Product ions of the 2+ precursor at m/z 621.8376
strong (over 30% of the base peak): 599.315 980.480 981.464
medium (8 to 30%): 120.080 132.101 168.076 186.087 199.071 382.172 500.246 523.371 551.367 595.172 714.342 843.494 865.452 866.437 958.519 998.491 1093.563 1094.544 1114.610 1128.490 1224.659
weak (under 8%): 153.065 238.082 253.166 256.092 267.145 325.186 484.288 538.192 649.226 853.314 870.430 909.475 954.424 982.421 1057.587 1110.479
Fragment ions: 132.101 (y1), 168.076 (b2-H2O), 186.087 (b2), 267.145 (b3-H2O), 382.172 (b4-H2O), 484.288 (int(DVRI)), 500.246 (int(RIDD)), 843.494 (y7), 865.452 (b8-H2O), 866.437 (b8-NH3), 958.519 (y8), 980.480 (b9-H2O), 981.464 (b9-NH3), 998.491 (b9), 1057.587 (y9), 1093.563 (b10-H2O), 1094.544 (b10-NH3), 1114.610 (y10)
Candidate peptides:
1. QGVDVRIDDIL: 0.99
Mods: none | Calculated mass: 1241.6616 Da | Explained intensity: 60% | Backbone bonds with an ion: 6 of 10 | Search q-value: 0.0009 | Source protein: 2-oxoacid dehydrogenase acyltransferase catalytic domain-containing protein (dlat-2, O45279) | Residues: 128-138 | Protein's organism: Caenorhabditis elegans | Order not shown by the fragments: V5-D9

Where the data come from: Species: Caenorhabditis elegans. Sample conditions: strain: syp-4::ha(ie29); gfp::cosa-1(meIs8); genotype: HA-tagged SYP-4, GFP-tagged COSA-1; material: meiotic nuclei from germline; time: young adult (48 hours after L1); medium: peptone-enriched nematode growth medium with E. coli OP50; treatment: bait: anti-HA antibody (SYP-4::HA); extract: anti-HA immunoprecipitation, in-gel digestion. Digested with chymotrypsin.